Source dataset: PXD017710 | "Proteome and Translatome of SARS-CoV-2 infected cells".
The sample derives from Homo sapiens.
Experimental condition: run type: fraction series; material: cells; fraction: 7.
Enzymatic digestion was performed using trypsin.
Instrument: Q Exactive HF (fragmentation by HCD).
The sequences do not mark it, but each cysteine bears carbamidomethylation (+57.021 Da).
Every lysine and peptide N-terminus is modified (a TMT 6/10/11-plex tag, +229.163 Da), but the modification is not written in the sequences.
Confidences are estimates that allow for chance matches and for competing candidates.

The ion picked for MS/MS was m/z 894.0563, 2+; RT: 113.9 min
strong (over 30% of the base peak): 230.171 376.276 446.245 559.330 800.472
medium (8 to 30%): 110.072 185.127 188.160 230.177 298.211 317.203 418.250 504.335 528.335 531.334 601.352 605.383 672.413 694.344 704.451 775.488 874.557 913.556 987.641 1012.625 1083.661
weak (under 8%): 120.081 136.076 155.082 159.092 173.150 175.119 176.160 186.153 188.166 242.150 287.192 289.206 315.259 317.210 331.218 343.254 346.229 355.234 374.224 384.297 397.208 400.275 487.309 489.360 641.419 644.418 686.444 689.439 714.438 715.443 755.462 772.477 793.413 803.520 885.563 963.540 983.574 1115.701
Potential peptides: {"SELIQLVAVTQK": "high"}
Mods: only the fixed ones
Precursor mass error: +0.6 ppm
Matched intensity: 67%
Precursor neutral mass: 1786.098 Da
Stretches of unproven order: none
Peak identities: 230.171 = cleaved tag | 242.150 = int. IQ | 289.206 = a1+ | 317.203 = b1+ | 355.234 = int. LIQ | 376.276 = y1+ | 418.250 = a2+ | 446.245 = b2+ | 487.309 = y2-NH3+ | 504.335 = y2+ | 531.334 = a3+ | 559.330 = b3+ | 605.383 = y3+ | 644.418 = a4+ | 672.413 = b4+ | 686.444 = y4-H2O+ | 704.451 = y4+ | 772.477 = a5+ | 775.488 = y5+ | 800.472 = b5+ | 874.557 = y6+ | 885.563 = a6+ | 913.556 = b6+ | 987.641 = y7+ | 1012.625 = b7+ | 1083.661 = b8+ | 1115.701 = y8+
Likely also present: LGQLNIDISNIK, 2+, precursor 893.55. Ions: 400.275 = b2+ | 489.360 = y2+ | 528.335 = b3+ | 641.419 = b4+ | 755.462 = b5+ | 803.520 = y5+ | 983.574 = b7+